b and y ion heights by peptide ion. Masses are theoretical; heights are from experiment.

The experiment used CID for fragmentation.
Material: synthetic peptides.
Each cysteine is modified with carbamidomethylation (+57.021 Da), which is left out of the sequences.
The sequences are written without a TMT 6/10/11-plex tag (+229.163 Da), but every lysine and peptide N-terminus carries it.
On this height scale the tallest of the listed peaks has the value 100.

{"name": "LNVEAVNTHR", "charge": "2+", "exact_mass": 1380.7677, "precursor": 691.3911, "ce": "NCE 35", "ms2": [[312.178,10,"y2"],[343.254,47,"b1"],[413.226,10,"y3"],[457.297,56,"b2"],[463.246,1,"y8²⁺"],[520.268,2,"y9²⁺"],[527.268,28,"y4"],[556.366,42,"b3"],[604.335,17,"b9²⁺"],[626.337,17,"y5"],[685.408,33,"b4"],[697.374,45,"y6"],[756.445,51,"b5"],[826.417,56,"y7"],[855.514,50,"b6"],[925.485,36,"y8"],[969.557,37,"b7"],[1039.528,100,"y9"],[1070.604,45,"b8"],[1207.663,48,"b9"]]}

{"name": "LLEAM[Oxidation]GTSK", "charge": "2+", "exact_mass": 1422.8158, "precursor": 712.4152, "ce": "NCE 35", "ms2": [[343.254,58,"b1"],[376.276,27,"y1"],[456.338,43,"b2"],[463.308,20,"y2"],[541.292,5,"y8²⁺"],[564.355,8,"y3"],[585.381,100,"b3"],[621.377,53,"y4"],[656.418,47,"b4"],[768.412,15,"y5"],[803.453,27,"b5"],[839.449,67,"y6"],[860.475,7,"b6"],[961.523,8,"b7"],[968.492,43,"y7"],[1048.555,18,"b8"],[1081.576,38,"y8"]]}

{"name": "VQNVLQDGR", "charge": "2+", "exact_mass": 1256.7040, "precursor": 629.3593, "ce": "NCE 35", "ms2": [[232.140,56,"y2"],[329.239,11,"b1"],[347.167,9,"y3"],[457.297,7,"b2"],[465.244,1,"y8²⁺"],[475.226,3,"y4"],[571.340,9,"b3"],[588.310,5,"y5"],[670.409,19,"b4"],[687.378,3,"y6"],[783.493,21,"b5"],[801.421,6,"y7"],[911.551,24,"b6"],[929.480,19,"y8"],[1026.578,100,"b7"],[1083.600,5,"b8"]]}

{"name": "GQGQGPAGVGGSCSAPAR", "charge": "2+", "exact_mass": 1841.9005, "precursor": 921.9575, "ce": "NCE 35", "ms2": [[287.192,8,"b1"],[343.209,16,"y3"],[414.246,11,"y4"],[415.250,22,"b2"],[472.272,17,"b3"],[501.278,6,"y5"],[600.330,61,"b4"],[657.352,42,"b5"],[661.309,10,"y6"],[714.836,1,"y16²⁺"],[748.341,10,"y7"],[754.405,5,"b6"],[805.362,16,"y8"],[825.442,50,"b7"],[862.384,100,"y9"],[882.463,43,"b8"],[961.452,19,"y10"],[981.531,63,"b9"],[1018.473,53,"y11"],[1038.553,14,"b10"],[1089.511,10,"y12"],[1095.574,11,"b11"],[1182.606,11,"b12"],[1186.563,52,"y13"],[1243.585,77,"y14"],[1342.637,6,"b13"],[1371.643,8,"y15"],[1428.665,32,"y16"],[1429.669,27,"b14"],[1500.706,36,"b15"],[1556.723,6,"y17"],[1597.759,2,"b16"],[1668.796,14,"b17"]]}

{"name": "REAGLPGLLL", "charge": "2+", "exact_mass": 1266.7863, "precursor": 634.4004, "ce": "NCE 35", "ms2": [[245.186,3,"y2"],[378.732,2,"b5²⁺"],[386.271,2,"b1"],[427.258,4,"b6²⁺"],[455.769,24,"b7²⁺"],[512.344,100,"y5"],[515.314,2,"b2"],[568.853,89,"b9²⁺"],[586.351,2,"b3"],[643.372,3,"b4"],[756.457,33,"b5"],[910.531,9,"b7"],[1023.615,22,"b8"],[1136.699,2,"b9"]]}

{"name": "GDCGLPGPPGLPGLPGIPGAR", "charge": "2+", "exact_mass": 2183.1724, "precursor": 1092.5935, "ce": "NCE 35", "ms2": [[400.230,10,"y4"],[402.219,10,"b2"],[513.314,1,"y5"],[562.249,5,"b3"],[619.271,20,"b4"],[649.883,3,"y14²⁺"],[667.389,24,"y7"],[732.355,54,"b5"],[780.473,2,"y8"],[829.408,3,"b6"],[837.494,2,"y9"],[886.429,13,"b7"],[934.547,38,"y10"],[983.482,3,"b8"],[1047.631,5,"y11"],[1104.652,3,"y12"],[1137.556,3,"b10"],[1201.705,6,"y13"],[1250.640,26,"b11"],[1298.758,15,"y14"],[1355.779,6,"y15"],[1404.714,3,"b13"],[1452.832,100,"y16"],[1517.798,17,"b14"],[1565.916,2,"y17"],[1622.938,3,"y18"],[1671.873,1,"b16"],[1782.968,9,"y19"],[1784.957,9,"b17"]]}

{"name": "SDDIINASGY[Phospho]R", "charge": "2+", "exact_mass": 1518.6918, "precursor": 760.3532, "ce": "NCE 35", "ms2": [[317.202,5,"b1"],[418.149,1,"y2"],[432.229,37,"b2"],[475.170,9,"y3"],[544.742,6,"y9²⁺"],[547.256,100,"b3"],[562.202,12,"y4"],[633.239,14,"y5"],[660.340,28,"b4"],[747.282,13,"y6"],[773.424,19,"b5"],[860.366,17,"y7"],[887.467,19,"b6"],[958.504,16,"b7"],[973.450,74,"y8"],[1045.536,9,"b8"],[1088.477,34,"y9"],[1102.558,4,"b9"],[1203.504,5,"y10"],[1345.587,7,"b10"]]}

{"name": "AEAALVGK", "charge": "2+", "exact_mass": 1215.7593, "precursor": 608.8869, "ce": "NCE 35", "ms2": [[301.207,22,"b1"],[376.276,30,"y1"],[394.266,4,"y6²⁺"],[430.250,51,"b2"],[433.297,100,"y2"],[458.787,2,"y7²⁺"],[501.287,43,"b3"],[532.366,73,"y3"],[572.324,93,"b4"],[645.450,47,"y4"],[685.408,81,"b5"],[716.487,45,"y5"],[784.477,67,"b6"],[787.524,51,"y6"],[841.498,12,"b7"],[916.567,33,"y7"]]}

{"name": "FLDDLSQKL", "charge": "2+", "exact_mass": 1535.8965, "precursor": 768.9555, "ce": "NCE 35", "ms2": [[377.239,20,"b1"],[489.360,14,"y2"],[490.323,15,"b2"],[605.350,88,"b3"],[617.418,9,"y3"],[703.408,64,"b8²⁺"],[704.450,28,"y4"],[720.377,100,"b4"],[817.534,86,"y5"],[833.461,15,"b5"],[920.493,9,"b6"],[932.561,88,"y6"],[1047.588,29,"y7"],[1048.551,11,"b7"],[1160.672,26,"y8"]]}

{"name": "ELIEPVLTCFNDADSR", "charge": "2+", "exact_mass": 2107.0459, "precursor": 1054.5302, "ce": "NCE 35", "ms2": [[359.213,26,"b1"],[377.178,1,"y3"],[448.215,12,"y4"],[472.297,42,"b2"],[563.242,2,"y5"],[585.381,45,"b3"],[677.285,3,"y6"],[714.424,84,"b4"],[811.476,6,"b5"],[824.353,6,"y7"],[910.545,22,"b6"],[984.384,9,"y8"],[1023.629,20,"b7"],[1085.432,15,"y9"],[1124.676,5,"b8"],[1198.516,15,"y10"],[1284.707,3,"b9"],[1297.584,3,"y11"],[1394.637,100,"y12"],[1431.776,2,"b10"],[1523.679,32,"y13"],[1545.818,2,"b11"],[1636.764,17,"y14"],[1660.845,17,"b12"],[1731.882,1,"b13"],[1749.848,12,"y15"],[1846.909,28,"b14"],[1933.941,2,"b15"]]}

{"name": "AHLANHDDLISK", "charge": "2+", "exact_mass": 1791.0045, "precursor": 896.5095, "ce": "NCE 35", "ms2": [[301.207,14,"b1"],[376.276,12,"y1"],[437.248,5,"b6²⁺"],[438.266,35,"b2"],[463.308,44,"y2"],[528.798,1,"y7²⁺"],[551.350,36,"b3"],[552.275,12,"b8²⁺"],[576.392,15,"y3"],[585.819,2,"y8²⁺"],[608.817,8,"b9²⁺"],[621.338,8,"y9²⁺"],[622.387,38,"b4"],[677.880,4,"y10²⁺"],[689.476,100,"y4"],[708.875,3,"b11²⁺"],[736.430,35,"b5"],[746.409,53,"y11²⁺"],[804.503,61,"y5"],[873.489,26,"b6"],[919.530,18,"y6"],[988.516,49,"b7"],[1056.589,36,"y7"],[1103.543,68,"b8"],[1170.632,36,"y8"],[1216.627,15,"b9"],[1241.669,43,"y9"],[1329.711,20,"b10"],[1354.753,19,"y10"],[1416.743,2,"b11"],[1491.812,9,"y11"]]}

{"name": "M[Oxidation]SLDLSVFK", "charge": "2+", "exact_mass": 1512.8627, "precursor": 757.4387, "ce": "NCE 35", "ms2": [[376.276,24,"y1"],[377.206,9,"b1"],[464.238,4,"b2"],[523.344,33,"y2"],[577.322,8,"b3"],[622.413,16,"y3"],[692.349,57,"b4"],[709.445,31,"y4"],[805.433,15,"b5"],[822.529,100,"y5"],[892.465,8,"b6"],[937.556,22,"y6"],[991.533,13,"b7"],[1050.640,9,"y7"],[1137.672,25,"y8"],[1138.602,15,"b8"]]}